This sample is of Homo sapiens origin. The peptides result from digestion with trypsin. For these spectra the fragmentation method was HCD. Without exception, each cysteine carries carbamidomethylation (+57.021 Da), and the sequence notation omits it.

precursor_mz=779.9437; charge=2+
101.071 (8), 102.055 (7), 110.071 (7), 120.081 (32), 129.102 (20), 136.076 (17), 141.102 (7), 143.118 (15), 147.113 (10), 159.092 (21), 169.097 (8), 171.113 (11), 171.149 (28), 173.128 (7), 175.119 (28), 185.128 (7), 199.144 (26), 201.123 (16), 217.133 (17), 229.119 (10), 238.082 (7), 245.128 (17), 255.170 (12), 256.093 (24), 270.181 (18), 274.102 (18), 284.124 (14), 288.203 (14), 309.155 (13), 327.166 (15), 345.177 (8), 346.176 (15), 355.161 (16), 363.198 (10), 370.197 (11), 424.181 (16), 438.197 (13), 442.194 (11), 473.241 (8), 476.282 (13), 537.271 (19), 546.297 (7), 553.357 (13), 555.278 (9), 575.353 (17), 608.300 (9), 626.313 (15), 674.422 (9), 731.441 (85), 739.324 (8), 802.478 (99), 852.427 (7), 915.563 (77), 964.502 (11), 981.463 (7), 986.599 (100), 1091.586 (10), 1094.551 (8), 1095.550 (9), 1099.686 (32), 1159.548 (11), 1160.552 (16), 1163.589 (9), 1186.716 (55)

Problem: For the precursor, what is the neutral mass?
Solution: Mass (neutral) 1557.873 Da, computed as (m/z − 1.00728) × 2.

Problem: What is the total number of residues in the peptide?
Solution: Peptide length = 16 residues.

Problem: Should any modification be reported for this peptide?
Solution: No, nothing to report.

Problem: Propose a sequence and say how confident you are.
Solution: EGSVSLAIAGVVLTSR
Est. probability: 0.99
Close rivals: -

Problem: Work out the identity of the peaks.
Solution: 986.599: y10, 802.478: y8, 731.441: y7, 915.563: y9, 1186.716: y12, 1099.686: y11, 171.149: int VV-CO, 175.119: y1, 199.144: int VV, 256.093: b3-H2O, 274.102: b3, 575.353: y5, 201.123: int SL, 355.161: b4-H2O, 346.176: y3-NH3, 626.313: b7-H2O, 476.282: y4, 442.194: b5-H2O, 363.198: y3, 674.422: y6, 555.278: b6-H2O, 102.055: a1, 185.128: int LA, 173.128: int SL-CO

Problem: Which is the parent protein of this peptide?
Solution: Golgi-associated RAB2 interactor protein 4 (GARIN4, Q8IYT1), residues 365 to 380.

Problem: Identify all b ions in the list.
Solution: b3.